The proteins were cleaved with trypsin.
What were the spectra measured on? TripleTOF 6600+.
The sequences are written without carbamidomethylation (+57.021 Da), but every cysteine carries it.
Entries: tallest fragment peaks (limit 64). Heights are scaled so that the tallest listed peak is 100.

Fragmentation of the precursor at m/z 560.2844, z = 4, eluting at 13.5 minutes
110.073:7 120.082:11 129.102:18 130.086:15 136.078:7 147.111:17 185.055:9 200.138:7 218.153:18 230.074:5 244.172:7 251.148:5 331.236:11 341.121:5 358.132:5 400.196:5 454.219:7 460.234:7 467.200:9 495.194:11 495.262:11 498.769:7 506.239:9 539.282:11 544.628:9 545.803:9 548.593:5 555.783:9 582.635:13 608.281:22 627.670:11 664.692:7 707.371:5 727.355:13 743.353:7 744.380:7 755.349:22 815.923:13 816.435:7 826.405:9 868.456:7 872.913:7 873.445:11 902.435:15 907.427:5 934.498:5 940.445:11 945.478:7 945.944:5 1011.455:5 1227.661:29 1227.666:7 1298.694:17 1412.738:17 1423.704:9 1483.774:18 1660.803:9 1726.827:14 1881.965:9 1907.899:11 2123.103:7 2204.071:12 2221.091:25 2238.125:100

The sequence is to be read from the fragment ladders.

Since the precursor at m/z 560.2844 has charge 4+, its neutral mass is 2237.108 Da.

y ions in order from the C-terminus, measured from water plus a proton (19.018):
y1 147.111: +128.093 = K
y2 218.153: +71.042 = A
y3 331.236: +113.083 = L/I
y? 934.498: +603.262 = a gap that this step does not resolve
y? 1227.661: +293.163 = tentatively H + R, order unknown
y? 1298.694: +71.033 = A
y? 1412.738: +114.044 = N
y? 1483.774: +71.036 = A
y? 2123.103: +639.329 = a gap that this step does not resolve
From: last y ion; to: whole peptide (MH+); difference: 115.01 = D

b series, read from the N-terminus, beginning at a proton (1.007):
b2 230.074: +229.067 = tentatively D + N, order unknown
b3 358.132: +128.058 = Q
b4 495.194: +137.062 = H
b5 608.281: +113.087 = L/I
b6 755.349: +147.068 = F
b8 940.445: +185.096 = tentatively A + N, or G + Q, order unknown
b? 1907.899: +967.454 = a gap that this step does not resolve
From: last b ion; to: whole peptide (MH+ - H2O); difference: 312.21 = a mass that would fit R + R

From b 230.074, y 2123.103 and the neutral mass: 114.05 = N

Reading, N- to C-terminus: DNQHLFANA<293.163><603.262>LAK (unresolved stretches are given as masses). L stands for leucine or isoleucine, which have the same mass.

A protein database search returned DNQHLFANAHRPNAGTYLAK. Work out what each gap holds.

293.163 Da is HR, whose residues add up to 293.160.
603.262 Da is PNAGTY, whose residues add up to 603.265.
Total: 2237.109 Da calculated, 2237.108 Da from the precursor.

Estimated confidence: confident, 99%
Annotated peaks:
110.073: imm H
120.082: imm F
129.102: y1-H2O
130.086: y1-NH3
136.078: imm Y
147.111: y1
200.138: y2-H2O
218.153: y2
230.074: b2
251.148: internal HL
331.236: y3
358.132: b3
467.200: a4
495.194: b4
495.262: y14^3
506.239: b9^2
545.803: y10^2
548.593: b15^3
555.783: p-H2O^4
608.281: b5
627.670: y17^3
727.355: a6
755.349: b6
815.923: y15^2
872.913: b16^2
934.498: y9
940.445: b8
945.944: b17-NH3^2
1011.455: b9
1227.661: y11
1298.694: y12
1412.738: y13
1483.774: y14
1726.827: b16-H2O
1907.899: b17
2123.103: y19
2238.125: p